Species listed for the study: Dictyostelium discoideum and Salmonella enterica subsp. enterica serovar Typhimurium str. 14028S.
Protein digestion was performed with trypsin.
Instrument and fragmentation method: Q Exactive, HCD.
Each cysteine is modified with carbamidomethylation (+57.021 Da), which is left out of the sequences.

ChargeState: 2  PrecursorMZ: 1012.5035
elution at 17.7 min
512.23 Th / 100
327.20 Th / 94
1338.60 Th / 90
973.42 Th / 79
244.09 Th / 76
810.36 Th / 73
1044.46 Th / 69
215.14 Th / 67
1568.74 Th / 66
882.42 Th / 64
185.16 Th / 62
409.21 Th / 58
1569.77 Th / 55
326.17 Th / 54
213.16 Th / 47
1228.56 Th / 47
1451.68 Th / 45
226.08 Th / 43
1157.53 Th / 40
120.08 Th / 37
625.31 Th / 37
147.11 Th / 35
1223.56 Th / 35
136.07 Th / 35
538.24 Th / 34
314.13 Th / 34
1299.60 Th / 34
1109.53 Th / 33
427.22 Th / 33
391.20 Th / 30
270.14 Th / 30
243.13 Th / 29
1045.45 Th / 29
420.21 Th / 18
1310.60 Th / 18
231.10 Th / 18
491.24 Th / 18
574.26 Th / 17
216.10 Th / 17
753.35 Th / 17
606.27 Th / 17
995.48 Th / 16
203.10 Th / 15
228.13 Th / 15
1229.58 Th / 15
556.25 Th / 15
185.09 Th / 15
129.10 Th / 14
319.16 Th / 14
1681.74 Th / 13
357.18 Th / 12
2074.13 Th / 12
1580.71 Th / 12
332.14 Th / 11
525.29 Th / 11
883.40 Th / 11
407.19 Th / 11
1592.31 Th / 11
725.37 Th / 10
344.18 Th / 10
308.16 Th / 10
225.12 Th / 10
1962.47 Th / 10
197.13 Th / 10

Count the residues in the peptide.
Residue count: 20.

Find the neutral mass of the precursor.
2022.992 Da [(m/z − 1.00728) × 2].

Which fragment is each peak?
147.11,y1
319.16,y3
420.21,y4
491.24,y5
606.27,y6
810.36,y8
973.42,y9
1044.46,y10
1157.53,y11
1568.74,y16
213.16,b2
327.20,b3
725.37,b7
129.10,y1-H2O
185.16,a2
270.14,int(PTA)
357.18,int(INE)
120.08,imm F
136.07,imm Y

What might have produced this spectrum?
VINEPTAAALAYGFDATGDK [0.99]